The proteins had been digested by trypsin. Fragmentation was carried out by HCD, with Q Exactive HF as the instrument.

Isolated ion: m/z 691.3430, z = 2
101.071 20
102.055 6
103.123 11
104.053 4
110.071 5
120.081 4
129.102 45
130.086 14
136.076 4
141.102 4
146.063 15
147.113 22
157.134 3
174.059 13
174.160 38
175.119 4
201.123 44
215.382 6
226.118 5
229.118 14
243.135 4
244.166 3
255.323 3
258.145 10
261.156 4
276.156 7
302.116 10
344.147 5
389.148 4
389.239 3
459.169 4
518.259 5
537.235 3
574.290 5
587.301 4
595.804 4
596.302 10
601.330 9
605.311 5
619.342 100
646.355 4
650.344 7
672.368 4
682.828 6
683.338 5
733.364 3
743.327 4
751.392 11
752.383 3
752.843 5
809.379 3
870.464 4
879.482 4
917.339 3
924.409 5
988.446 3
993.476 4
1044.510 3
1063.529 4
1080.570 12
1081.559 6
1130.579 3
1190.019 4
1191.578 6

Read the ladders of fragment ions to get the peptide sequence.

A neutral mass of 1380.671 Da follows from the precursor at m/z 691.3430 with charge 2+.

y ladder (C-terminus first), start = water + proton (19.018):
y1 147.113: +128.095 = K
y2 276.156: +129.043 = E
y3 389.239: +113.083 = L/I
y5 650.344: +261.105 = tentatively F + N, order unknown
y6 751.392: +101.048 = T
y7 879.482: +128.090 = K
y9 1080.570: +201.088 = tentatively N + S, order unknown
Step from the last y ion to MH+: 301.11 = tentatively D + W, order unknown

In the b series, reading runs from the N-terminus and begins at a proton (1.007):
b1 174.059: +173.052 = M with the terminal +42.01
b2 302.116: +128.057 = Q
b3 389.148: +87.032 = S

Joining the ladders at b 389.148 and y 879.482: 114.06 = N

The steps fix [Acetyl]-MQSNKT[gap 261.105]LEK, where a mass stands for residues that they leave open. Mass does not tell L from I, so L stands for either.

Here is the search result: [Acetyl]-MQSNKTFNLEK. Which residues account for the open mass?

261.105: FN, 261.111 by calculation
Whole peptide: calculated 1380.671 Da, measured 1380.671.

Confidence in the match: almost certain, 99%
Labelled peaks: 147.113 y1; 276.156 y2; 389.239 y3; 650.344 y5; 751.392 y6; 879.482 y7; 1080.570 y9; 174.059 b1; 302.116 b2; 389.148 b3; 129.102 y1-H2O; 130.086 y1-NH3; 258.145 y2-H2O; 1063.529 y9-NH3; 1191.578 y10-NH3; 595.804 y10-H2O(2+); 596.302 y10-NH3(2+); 146.063 a1; 682.828 parent-NH3(2+); 101.071 immonium Q; 102.055 immonium E; 104.053 immonium M; 120.081 immonium F
Further peaks fit a co-eluting peptide: DLDDIEDENEQLKQENK, charge 3, m/z 692.32; its peaks: 229.118 b2; 261.156 y2; 344.147 b3; 459.169 b4; 518.259 y4; 646.355 y5; 1130.579 y9